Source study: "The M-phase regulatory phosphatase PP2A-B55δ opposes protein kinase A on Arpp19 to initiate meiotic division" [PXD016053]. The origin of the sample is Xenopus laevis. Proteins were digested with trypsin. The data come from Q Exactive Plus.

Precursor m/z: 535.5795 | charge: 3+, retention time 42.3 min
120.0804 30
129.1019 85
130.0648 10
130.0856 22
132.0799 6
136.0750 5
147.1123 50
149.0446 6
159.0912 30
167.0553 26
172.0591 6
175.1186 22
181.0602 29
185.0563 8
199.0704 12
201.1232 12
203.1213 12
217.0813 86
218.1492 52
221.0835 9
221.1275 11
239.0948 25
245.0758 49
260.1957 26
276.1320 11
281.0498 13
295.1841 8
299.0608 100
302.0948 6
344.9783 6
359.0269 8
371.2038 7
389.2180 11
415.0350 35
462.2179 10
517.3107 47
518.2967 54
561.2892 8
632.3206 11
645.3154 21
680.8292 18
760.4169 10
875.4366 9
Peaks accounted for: 147.11 y1 +K, 218.15 y2 +A, 462.22 y4 +ED, 561.29 y5 +V, 632.32 y6 +A, 760.42 y7 +K, 875.44 y8 +D, 645.32 y12²⁺, 680.83 y13²⁺ +A, 245.08 b2 +DE, 129.10 y1-H2O, 130.09 y1-NH3, 201.12 y2-NH3, 217.08 a2, 302.09 internal-GED
Proposed sequence: DEAGEDLDKAVEDAK
Estimated confidence: near certain
Modifications: none
Molecular formula: C65H105N17O30
Calculated mass: 1603.7213 Da
Precursor error: -2.9 ppm
Cleavages seen: 9 of 14
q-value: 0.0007
Measured neutral mass: 1603.717 Da